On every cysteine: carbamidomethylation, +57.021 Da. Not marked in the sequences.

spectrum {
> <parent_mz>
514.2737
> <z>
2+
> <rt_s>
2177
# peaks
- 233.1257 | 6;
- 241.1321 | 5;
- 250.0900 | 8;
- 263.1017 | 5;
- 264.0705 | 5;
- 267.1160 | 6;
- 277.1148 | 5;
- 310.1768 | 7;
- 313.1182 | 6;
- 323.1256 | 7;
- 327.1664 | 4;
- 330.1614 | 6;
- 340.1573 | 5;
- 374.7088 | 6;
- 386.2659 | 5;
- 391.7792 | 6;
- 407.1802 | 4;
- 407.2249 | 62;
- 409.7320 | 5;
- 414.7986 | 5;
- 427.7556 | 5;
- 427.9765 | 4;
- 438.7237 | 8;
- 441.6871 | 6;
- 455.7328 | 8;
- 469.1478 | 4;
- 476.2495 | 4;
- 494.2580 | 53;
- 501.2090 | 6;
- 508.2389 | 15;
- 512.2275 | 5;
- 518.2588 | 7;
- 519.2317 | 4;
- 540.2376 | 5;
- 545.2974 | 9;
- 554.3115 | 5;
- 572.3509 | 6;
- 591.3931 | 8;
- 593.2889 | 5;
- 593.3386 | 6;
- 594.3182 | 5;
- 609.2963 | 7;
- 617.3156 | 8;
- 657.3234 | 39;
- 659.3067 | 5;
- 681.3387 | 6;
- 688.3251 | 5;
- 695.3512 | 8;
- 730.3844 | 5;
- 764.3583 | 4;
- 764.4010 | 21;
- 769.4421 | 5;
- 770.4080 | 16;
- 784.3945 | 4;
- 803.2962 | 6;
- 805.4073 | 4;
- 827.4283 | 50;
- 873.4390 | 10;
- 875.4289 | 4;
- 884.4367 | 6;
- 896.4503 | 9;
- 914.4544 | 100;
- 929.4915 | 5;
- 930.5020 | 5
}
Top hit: ISGLYSPYK (confident)
Mods: none | Chemical formula: C49H74N10O14 | Theoretical neutral mass: 1026.5386 Da | Intensity explained: 50% | Bond coverage: 7 of 8 | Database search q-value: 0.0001 | From protein: 5'-nucleotidase (NT5E, Q05927) | Protein positions: 154-162 | Taxon: Bos taurus | Order not shown by the fragments: Y8-K9
Identified fragments: 310.18 y2 +YK; 407.22 y3 +P; 494.26 y4 +S; 657.32 y5 +Y; 770.41 y6 +L; 827.43 y7 +G; 914.45 y8 +S; 476.25 y4-H2O; 896.45 y8-H2O

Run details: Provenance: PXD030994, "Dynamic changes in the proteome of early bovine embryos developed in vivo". Sampled organism(s): Bos taurus. Conditions of this sample: strain: Holstein (donor dams); material: pooled embryos; setting: developed in vivo; time: 8-12 cell stage. Digestion of the proteins employed trypsin. Instrument | timsTOF Pro.